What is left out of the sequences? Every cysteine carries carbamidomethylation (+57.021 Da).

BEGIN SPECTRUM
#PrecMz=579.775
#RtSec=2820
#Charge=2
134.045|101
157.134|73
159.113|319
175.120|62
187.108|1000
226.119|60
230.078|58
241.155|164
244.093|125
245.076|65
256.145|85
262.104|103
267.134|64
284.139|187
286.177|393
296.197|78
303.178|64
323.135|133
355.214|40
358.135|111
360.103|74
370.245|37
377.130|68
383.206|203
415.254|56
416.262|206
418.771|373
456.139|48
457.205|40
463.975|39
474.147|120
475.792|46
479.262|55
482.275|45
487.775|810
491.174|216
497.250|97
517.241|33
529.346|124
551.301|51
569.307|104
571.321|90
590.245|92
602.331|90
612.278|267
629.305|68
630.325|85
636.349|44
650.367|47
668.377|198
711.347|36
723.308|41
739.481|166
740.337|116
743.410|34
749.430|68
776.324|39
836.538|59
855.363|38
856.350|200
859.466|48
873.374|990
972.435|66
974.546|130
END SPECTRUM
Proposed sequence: SVVPWVNDQD
Confidence in the match: very strong, 99%
Other possibilities: -
Monoisotopic mass: 1157.5353 Da; Share of listed intensity explained: 62%; Bond coverage: 8 of 9; Observed mass: 1157.535 Da
Assigned peaks:
  134.05 y1
  159.11 a2
  187.11 b2
  230.08 ND internal
  244.09 y2-H2O
  245.08 y2-NH3
  256.15 PW-CO internal
  262.10 y2
  284.14 PW internal
  286.18 b3
  296.20 VVP internal
  358.14 NDQ internal
  360.10 y3-NH3
  377.13 y3
  383.21 VPW internal
  457.21 VNDQ internal
  474.15 y4-NH3
  482.28 VVPW internal
  491.17 y4
  497.25 PWVN internal
  551.30 b5-H2O
  569.31 b5
  590.25 y5
  612.28 PWVND internal
  650.37 b6-H2O
  668.38 b6
  740.34 PWVNDQ internal
  776.32 y6
  855.36 y7-H2O
  856.35 y7-NH3
  873.37 y7
  972.44 y8

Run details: The sample under study is from Homo sapiens. Tandem mass spectra were obtained by HCD.